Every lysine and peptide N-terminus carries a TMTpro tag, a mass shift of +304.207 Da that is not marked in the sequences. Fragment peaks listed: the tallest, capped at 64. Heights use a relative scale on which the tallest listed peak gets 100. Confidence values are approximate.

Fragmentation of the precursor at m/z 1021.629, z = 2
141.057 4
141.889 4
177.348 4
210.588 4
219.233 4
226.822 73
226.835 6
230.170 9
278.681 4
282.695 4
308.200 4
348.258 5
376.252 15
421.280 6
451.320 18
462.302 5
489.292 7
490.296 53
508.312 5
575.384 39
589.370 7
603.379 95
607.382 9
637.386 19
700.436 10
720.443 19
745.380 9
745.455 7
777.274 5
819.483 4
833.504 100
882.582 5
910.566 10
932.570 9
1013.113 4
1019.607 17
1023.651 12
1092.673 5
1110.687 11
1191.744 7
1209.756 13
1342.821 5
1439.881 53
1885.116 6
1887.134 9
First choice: ANLPPLLSVPVGEK (almost certain)
Mods: only the fixed ones
Intensity explained: 75%
Cleavages seen: 10 of 13
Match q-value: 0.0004
Fragment ions:
141.057 4 unassigned
141.889 4 unassigned
177.348 4 unassigned
210.588 4 unassigned
219.233 4 unassigned
226.822 73 unassigned
226.835 6 unassigned
230.170 9 unassigned
278.681 4 unassigned
282.695 4 unassigned
308.200 4 unassigned
348.258 5 a1
376.252 15 b1
421.280 6 int(LPPL)
451.320 18 y1
462.302 5 a2
489.292 7 unassigned
490.296 53 b2
508.312 5 int(PPLLS)
575.384 39 a3
589.370 7 unassigned
603.379 95 b3
607.382 9 int(PPLLSV)
637.386 19 y3
700.436 10 b4
720.443 19 y11 2+
745.380 9 unassigned
745.455 7 unassigned
777.274 5 unassigned
819.483 4 unassigned
833.504 100 y5
882.582 5 unassigned
910.566 10 b6
932.570 9 y6
1013.113 4 precursor-NH3 2+
1019.607 17 y7
1023.651 12 b7
1092.673 5 b8-H2O
1110.687 11 b8
1191.744 7 b9-H2O
1209.756 13 b9
1342.821 5 y10
1439.881 53 y11
1885.116 6 unassigned
1887.134 9 unassigned

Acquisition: Enzymatic digestion was performed using trypsin. These spectra were measured on Orbitrap Fusion Lumos.